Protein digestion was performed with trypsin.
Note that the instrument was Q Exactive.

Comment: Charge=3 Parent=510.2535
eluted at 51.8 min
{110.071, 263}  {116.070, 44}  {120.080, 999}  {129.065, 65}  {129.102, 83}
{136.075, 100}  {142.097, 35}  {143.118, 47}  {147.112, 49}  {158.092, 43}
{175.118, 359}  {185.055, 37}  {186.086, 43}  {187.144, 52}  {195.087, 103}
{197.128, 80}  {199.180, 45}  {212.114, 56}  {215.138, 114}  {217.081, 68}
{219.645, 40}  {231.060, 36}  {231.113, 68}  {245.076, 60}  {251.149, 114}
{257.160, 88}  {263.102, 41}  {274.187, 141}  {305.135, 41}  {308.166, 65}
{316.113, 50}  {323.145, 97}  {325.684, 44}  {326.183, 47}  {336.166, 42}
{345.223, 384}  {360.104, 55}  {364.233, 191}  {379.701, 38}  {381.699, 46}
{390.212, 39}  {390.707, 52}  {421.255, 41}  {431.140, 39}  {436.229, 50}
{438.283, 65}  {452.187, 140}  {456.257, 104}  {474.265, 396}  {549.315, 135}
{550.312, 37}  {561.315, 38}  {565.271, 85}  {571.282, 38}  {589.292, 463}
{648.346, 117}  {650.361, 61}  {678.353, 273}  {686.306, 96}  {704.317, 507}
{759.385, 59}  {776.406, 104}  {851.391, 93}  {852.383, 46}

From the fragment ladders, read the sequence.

The precursor at m/z 510.2535, charge 3+, has a neutral mass of 1527.739 Da.

y ions, from the C-terminus, starting at water plus a proton (19.018):
y1 175.118: +156.100 = R
y2 274.187: +99.069 = V
y3 345.223: +71.036 = A
y4 474.265: +129.042 = E
y5 589.292: +115.027 = D
y6 704.317: +115.025 = D
y7 851.391: +147.074 = F
Step from the last y ion to MH+: 677.35 = a stretch of undetermined residues

Beginning at a proton (1.007), read the b ions from the N-terminus:
b(n) 364.233: +363.226 = a stretch of undetermined residues
b(n) 421.255: +57.022 = G
b(n) 549.315: +128.060 = Q
b(n) 678.353: +129.038 = E

Partial sequence: [363.226]GQEFDDEAVR.

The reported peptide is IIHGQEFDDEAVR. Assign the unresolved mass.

IIH weighs 363.227, for the gap of 363.226.
Peptide mass: 1527.732 Da (calculated).

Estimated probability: 99%
Fragment assignments: F immonium (120.080) | y_6 (704.317) | y_5 (589.292) | y_4 (474.265) | y_3 (345.223) | y_1 (175.118) | b_6 (678.353) | H immonium (110.071) | b_3 (364.233) | y_2 (274.187) | internal HGQE (452.187) | b_5 (549.315) | internal IH (251.149) | y_4-H2O (456.257) | internal HG (195.087) | internal HGQ (323.145) | y_6-H2O (686.306) | y_7 (851.391) | y_2-NH3 (257.160) | internal DE-CO (217.081) | a_6 (650.361) | internal DE (245.076) | internal DDE (360.104) | internal DEA (316.113) | internal IHGQ (436.229) | a_2 (199.180) | y_1-NH3 (158.092) | internal GQ (186.086) | b_4 (421.255) | internal FD (263.102) | internal DDEA (431.140) | y_5-H2O (571.282) | internal DD (231.060)